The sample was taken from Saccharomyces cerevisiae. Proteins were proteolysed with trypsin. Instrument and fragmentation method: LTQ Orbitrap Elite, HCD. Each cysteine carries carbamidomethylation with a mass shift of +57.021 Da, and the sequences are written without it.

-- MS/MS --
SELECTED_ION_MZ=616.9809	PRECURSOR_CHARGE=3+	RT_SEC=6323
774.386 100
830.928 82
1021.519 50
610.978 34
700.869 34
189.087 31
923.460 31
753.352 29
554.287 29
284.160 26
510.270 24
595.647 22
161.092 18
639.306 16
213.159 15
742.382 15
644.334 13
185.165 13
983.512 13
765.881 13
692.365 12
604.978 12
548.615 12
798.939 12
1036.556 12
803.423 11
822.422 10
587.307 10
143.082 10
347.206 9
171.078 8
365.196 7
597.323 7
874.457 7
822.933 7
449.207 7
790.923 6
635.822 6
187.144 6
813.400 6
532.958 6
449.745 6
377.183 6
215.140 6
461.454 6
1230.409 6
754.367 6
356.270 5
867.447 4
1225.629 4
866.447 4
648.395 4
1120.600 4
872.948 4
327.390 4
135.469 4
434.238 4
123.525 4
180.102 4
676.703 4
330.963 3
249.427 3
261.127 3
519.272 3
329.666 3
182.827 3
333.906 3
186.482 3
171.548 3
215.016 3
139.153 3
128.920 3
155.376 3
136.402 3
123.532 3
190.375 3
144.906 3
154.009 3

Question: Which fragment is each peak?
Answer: y3 +ATR (347.206), y4 +Y (510.270), y5 +E (639.306), y6 +N (753.352), y6 2+ (377.183), y7 +L (866.447), y8 +G (923.460), y9 +L (1036.556), y10 2+ +H (587.307), y11 2+ +N (644.334), y12 2+ +L (700.869), y13 2+ +M[Oxidation] (774.386), y14 2+ +L (830.928), y14 3+ (554.287), b2 +ST (189.087), b4 +LM[Oxidation] (449.207), b7 +LNH (813.400), b9 +LG (983.512), y11-NH3 2+ (635.822), y12-NH3 2+ (692.365), y13-NH3 2+ (765.881), y14-NH3 2+ (822.422), y15-NH3 2+ (872.948), b2-H2O (171.078), b3-H2O (284.160), a2 (161.092), prec-CH4SO 3+ (595.647), prec-H2O 3+ (610.978), internal TL-CO (187.144), internal TL (215.140), internal LM[Oxidation] (261.127), internal LNH (365.196), y7 iso1 (867.447)

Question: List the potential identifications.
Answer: STLM[Oxidation]LNHLGLNEYATR, 99%